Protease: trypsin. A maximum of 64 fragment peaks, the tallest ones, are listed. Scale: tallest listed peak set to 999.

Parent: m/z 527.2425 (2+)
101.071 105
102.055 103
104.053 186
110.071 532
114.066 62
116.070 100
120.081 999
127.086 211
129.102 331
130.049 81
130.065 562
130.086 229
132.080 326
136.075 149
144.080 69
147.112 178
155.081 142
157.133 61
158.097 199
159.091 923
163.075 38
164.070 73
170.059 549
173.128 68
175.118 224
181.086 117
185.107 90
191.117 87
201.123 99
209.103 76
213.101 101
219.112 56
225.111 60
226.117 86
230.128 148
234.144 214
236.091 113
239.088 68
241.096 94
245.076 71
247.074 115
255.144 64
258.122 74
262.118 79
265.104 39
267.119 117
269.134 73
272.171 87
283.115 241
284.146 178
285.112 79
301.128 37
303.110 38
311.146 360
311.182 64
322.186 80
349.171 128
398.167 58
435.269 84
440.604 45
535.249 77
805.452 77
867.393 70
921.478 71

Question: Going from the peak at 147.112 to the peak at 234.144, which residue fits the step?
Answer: Observed 87.032, residue mass 87.032, matched to serine (S).

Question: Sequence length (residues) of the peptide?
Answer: Peptide length = 8 residues.

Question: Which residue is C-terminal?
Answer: That is lysine (K).

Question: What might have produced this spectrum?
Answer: WAFNWDSK
Reliability: 0.99

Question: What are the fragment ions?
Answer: F immonium at 120.08; y_1-H2O at 129.10; y_1-NH3 at 130.09; y_1 at 147.11; W immonium at 159.09; a_2 at 230.13; y_2 at 234.14; b_2 at 258.12; y_3 at 349.17; y_4 at 535.25; y_7 at 867.39

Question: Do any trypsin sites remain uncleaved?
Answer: No.

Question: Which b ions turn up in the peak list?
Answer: b2.